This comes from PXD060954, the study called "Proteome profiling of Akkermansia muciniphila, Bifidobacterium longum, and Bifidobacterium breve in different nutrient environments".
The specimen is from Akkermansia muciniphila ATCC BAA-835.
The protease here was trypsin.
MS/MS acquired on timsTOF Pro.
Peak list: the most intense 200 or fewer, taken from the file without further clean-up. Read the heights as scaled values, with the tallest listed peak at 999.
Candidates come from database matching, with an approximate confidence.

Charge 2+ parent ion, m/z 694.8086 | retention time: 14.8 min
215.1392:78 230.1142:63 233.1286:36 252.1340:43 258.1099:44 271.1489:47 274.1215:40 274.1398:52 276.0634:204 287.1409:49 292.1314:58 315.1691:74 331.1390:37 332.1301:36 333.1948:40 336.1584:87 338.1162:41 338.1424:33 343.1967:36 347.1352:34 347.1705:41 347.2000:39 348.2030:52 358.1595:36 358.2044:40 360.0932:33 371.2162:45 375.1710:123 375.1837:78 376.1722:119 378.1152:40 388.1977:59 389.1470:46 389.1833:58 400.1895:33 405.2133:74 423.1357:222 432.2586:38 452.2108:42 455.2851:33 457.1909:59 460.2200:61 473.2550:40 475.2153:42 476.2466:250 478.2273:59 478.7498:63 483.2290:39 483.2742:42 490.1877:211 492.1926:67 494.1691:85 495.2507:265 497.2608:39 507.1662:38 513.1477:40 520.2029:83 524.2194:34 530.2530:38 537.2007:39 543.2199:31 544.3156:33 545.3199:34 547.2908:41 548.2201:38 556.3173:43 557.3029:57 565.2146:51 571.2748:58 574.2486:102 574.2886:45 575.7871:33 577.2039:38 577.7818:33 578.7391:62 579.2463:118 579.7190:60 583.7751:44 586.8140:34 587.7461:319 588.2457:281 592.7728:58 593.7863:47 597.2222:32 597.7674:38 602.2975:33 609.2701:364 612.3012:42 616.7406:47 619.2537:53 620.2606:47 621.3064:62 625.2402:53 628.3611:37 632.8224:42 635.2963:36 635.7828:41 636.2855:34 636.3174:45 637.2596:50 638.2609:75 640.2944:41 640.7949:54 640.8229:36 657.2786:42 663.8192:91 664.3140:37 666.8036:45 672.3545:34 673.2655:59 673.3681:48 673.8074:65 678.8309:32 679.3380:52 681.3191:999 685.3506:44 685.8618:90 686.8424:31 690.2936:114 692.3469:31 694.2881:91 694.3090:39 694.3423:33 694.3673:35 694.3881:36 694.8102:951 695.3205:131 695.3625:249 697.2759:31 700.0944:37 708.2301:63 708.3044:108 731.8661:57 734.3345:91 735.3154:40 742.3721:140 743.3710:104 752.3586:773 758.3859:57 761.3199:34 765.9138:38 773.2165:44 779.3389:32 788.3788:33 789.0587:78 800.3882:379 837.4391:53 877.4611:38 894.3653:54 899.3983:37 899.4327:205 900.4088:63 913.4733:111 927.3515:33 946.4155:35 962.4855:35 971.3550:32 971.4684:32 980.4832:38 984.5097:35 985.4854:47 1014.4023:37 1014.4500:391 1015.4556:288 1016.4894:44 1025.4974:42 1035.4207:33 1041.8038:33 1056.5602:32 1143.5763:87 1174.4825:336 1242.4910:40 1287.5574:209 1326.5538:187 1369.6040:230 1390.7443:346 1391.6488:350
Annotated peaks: 495.2507 = y4; 681.3191 = y6 +AD; 752.3586 = y7 +A; 899.4327 = y8 +F; 1014.4500 = y9 +D; 1174.4825 = y10 +C[Carbamidomethyl]; 587.7461 = y10++; 1287.5574 = y11 +L; 215.1392 = b2 +TL; 375.1710 = b3 +C[Carbamidomethyl]; 490.1877 = b4 +D; 637.2596 = b5 +F; 708.3044 = b6 +A; 779.3389 = b7 +A; 894.3653 = b8 +D; 1242.4910 = b11 +YQG; 315.1691 = y3-NH3; 478.2273 = y4-NH3; 734.3345 = y7-H2O; 578.7391 = y10-H2O++; 635.7828 = y11-NH3++; 619.2537 = b5-H2O; 690.2936 = b6-H2O; 761.3199 = b7-H2O; 347.1705 = a3; 609.2701 = a5; 694.8102 = parent++; 258.1099 = int. AAD; 274.1215 = int. LC[Carbamidomethyl]; 276.0634 = int. C[Carbamidomethyl]D; 292.1314 = int. YQ; 389.1470 = int. LC[Carbamidomethyl]D; 423.1357 = int. C[Carbamidomethyl]DF; 494.1691 = int. C[Carbamidomethyl]DFA; 588.2457 = y10++ 13C; 636.2855 = y11-NH3++ 13C; 1015.4556 = y9 13C
Best match: TLC[Carbamidomethyl]DFAADYQGK
Match probability: 0.99
Competing matches: none close
PTMs: carbamidomethylation on C3
Elemental formula: C60H89N15O21S
Calculated monoisotopic mass: 1387.6078 Da
Backbone bonds with an ion: 9 of 11
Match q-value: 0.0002
Neutral mass: 1387.603 Da
Stretches of unproven order: Y9-G11